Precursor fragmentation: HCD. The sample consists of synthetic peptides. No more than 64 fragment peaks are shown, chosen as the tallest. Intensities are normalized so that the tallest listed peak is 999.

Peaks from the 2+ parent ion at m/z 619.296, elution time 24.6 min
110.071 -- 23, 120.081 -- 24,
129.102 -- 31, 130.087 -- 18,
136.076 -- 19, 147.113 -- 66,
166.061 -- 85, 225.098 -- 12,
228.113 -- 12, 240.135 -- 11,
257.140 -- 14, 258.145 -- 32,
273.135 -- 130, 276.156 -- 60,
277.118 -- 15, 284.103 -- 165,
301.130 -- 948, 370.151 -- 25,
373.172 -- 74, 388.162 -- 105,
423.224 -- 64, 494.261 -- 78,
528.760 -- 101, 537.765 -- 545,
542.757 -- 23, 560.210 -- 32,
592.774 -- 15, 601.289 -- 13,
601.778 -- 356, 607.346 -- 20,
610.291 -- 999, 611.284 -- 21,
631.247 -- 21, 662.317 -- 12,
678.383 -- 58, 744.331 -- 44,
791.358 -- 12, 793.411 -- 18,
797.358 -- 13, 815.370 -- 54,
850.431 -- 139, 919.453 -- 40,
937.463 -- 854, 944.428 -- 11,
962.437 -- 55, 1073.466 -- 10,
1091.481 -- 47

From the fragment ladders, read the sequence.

The precursor is at m/z 619.296, its charge is 2+, and its neutral mass is 1236.577 Da.

y series (read from the C-terminus; start 19.018, water plus a proton):
y1 147.113: +128.095 = K
y2 276.156: +129.043 = E
y3 423.224: +147.068 = F
y4 494.261: +71.037 = A
y5 607.346: +113.085 = L/I
y6 678.383: +71.037 = A
y7 793.411: +115.028 = D
y8 850.431: +57.020 = G
y9 937.463: +87.032 = S
MH+ exceeds the last y ion by 300.12, corresponding to a gap that may be H + Y, or N + W (this step gives no order)

Here is the b series, read from the N-terminus and starting from a proton (1.007):
b2 301.130: +300.123 = a gap that may be H + Y, or N + W (this step gives no order)
b3 388.162: +87.032 = S
b5 560.210: +172.048 = a gap that may be D + G (this step gives no order)
b6 631.247: +71.037 = A
b7 744.331: +113.084 = L/I
b8 815.370: +71.039 = A
b9 962.437: +147.067 = F
b10 1091.481: +129.044 = E
Whole peptide (MH+, less water) minus the last b ion: 128.09 = K

Result: [300.123 Da]SGDALAFEK, incomplete where a mass is shown. Any L could be I.

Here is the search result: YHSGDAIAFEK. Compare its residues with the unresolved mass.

300.123 = YH (calculated 300.122)
The whole peptide comes to 1236.578 Da, against 1236.577 measured.

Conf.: 0.99
Marked peaks: 110.071 = H immonium, 120.081 = F immonium, 129.102 = y1-H2O, 130.087 = y1-NH3, 136.076 = Y immonium, 147.113 = y1, 225.098 = internal HS, 258.145 = y2-H2O, 273.135 = a2, 276.156 = y2, 277.118 = internal FE, 301.130 = b2, 370.151 = b3-H2O, 388.162 = b3, 423.224 = y3, 494.261 = y4, 528.760 = y10-H2O^2, 537.765 = y10^2, 560.210 = b5, 607.346 = y5, 610.291 = precursor-H2O^2, 631.247 = b6, 678.383 = y6, 744.331 = b7, 793.411 = y7, 797.358 = b8-H2O, 815.370 = b8, 850.431 = y8, 919.453 = y9-H2O, 937.463 = y9, 944.428 = b9-H2O, 962.437 = b9, 1073.466 = b10-H2O, 1091.481 = b10